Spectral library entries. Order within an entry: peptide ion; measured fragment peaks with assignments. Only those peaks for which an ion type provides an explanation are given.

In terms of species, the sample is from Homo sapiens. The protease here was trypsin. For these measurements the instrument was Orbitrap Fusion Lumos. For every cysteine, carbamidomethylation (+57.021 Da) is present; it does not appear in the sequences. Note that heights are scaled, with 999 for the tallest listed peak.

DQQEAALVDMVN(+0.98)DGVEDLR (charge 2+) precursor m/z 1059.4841
175.118 162 y1
230.113 71 int QE-CO
244.093 194 b2
258.107 158 int QE
288.203 793 y2
329.146 195 int QEA
355.122 86 b3-NH3
372.151 171 b3
403.231 112 y3
484.169 78 b4-NH3
501.197 191 b4
572.232 201 b5
625.253 74 b6-H2O
626.240 90 b6-NH3
643.269 286 b6
688.361 654 y6
738.347 99 y13 2+
739.328 81 b7-NH3
756.348 182 b7
803.388 640 y7
918.416 749 y8
1017.486 329 y9
1148.525 452 y10
1246.516 74 y11-NH3
1263.552 999 y11
1362.620 698 y12
1475.698 495 y13
1546.729 352 y14
1617.780 258 y15
1746.825 124 y16
Reliability: 99%